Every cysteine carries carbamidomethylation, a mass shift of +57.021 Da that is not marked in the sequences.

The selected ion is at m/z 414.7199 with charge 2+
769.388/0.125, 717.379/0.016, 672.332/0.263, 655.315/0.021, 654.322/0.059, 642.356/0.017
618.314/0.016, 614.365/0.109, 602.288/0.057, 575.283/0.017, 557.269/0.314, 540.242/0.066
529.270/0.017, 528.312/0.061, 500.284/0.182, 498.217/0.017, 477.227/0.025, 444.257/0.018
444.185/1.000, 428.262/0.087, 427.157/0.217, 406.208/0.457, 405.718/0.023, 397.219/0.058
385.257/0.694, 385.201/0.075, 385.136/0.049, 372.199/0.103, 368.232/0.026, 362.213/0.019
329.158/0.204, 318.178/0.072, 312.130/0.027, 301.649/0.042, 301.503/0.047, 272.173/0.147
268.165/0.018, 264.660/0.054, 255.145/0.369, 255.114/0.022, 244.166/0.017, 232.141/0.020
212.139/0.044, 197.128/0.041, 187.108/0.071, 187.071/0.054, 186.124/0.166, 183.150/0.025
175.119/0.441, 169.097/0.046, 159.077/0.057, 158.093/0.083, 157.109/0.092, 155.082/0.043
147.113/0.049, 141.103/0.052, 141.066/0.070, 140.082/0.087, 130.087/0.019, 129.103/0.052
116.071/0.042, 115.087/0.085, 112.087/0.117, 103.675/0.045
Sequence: RGDDLPR
P(correct): 0.99
Runners-up: none
PTMs: none | Calculated monoisotopic mass: 827.4250 Da | Precursor error: +0.3 ppm | Source protein: Eukaryotic translation initiation factor 3 subunit A (EIF3A, A0A8V0XE72) | Protein's organism: Gallus gallus
Marked peaks: Imm-R-NH3 (112.087) | y1-H2O (157.109) | y1-NH3 (158.093) | y1 (175.119) | y2-NH3 (255.145) | y2 (272.173) | b3-NH3 (312.130) | b3 (329.158) | y3-NH3 (368.232) | y3 (385.257) | precursor-H2O(2+) (405.718) | precursor-NH3(2+) (406.208) | b4-NH3 (427.157) | b4 (444.185) | y4 (500.284) | a5 (529.270) | b5-NH3 (540.242) | b5 (557.269) | b6 (654.322) | y6 (672.332)

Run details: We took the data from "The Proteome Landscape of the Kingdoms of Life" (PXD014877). Experimental condition: organism: Gallus gallus; fraction: high-pH fraction 7. Proteolytic enzyme: trypsin. Run on Q Exactive, fragmented with HCD.